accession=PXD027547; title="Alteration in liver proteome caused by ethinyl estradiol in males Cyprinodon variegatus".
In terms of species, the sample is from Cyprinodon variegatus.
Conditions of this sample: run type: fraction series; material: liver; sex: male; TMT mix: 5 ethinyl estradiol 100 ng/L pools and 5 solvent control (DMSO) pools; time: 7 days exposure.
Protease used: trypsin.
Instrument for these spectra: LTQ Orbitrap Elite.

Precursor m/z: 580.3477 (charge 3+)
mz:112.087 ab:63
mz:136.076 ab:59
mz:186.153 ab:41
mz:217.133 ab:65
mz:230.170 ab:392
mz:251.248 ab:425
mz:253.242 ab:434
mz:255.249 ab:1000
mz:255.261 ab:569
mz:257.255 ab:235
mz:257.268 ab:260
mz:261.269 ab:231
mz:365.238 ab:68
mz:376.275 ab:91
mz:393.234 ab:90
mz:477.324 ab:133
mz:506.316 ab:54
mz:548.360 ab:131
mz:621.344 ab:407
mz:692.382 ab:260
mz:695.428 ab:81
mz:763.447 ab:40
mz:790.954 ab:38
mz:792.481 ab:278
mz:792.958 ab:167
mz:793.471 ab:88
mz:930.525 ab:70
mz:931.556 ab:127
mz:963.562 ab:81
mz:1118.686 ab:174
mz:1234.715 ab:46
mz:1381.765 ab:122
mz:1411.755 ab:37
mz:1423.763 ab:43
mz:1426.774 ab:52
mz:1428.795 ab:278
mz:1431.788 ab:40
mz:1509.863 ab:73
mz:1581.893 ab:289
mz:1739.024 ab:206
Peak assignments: y1 = 376.275, y2 = 477.324, y3 = 548.360, y4 = 695.428, y5 = 792.481, y8 = 1118.686, b1 = 393.234, b2 = 506.316, b3 = 621.344, b4 = 692.382, y6-NH3 = 931.556, b6-NH3 = 930.525, a1 = 365.238, precursor = 1739.024, immonium R-NH3 = 112.087, immonium Y = 136.076, tag ion = 230.170
Sequences that fit: {"[TMT6plex]-YLDAVRPFATK[TMT6plex]": "99%"}
Formula: C76[13C]8H133N17[15N]2O20
Intensity explained: 37%
Cleavages seen: 9 of 10
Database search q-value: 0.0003
Neutral mass: 1738.021 Da
Residues whose order the peaks leave open: V5-R6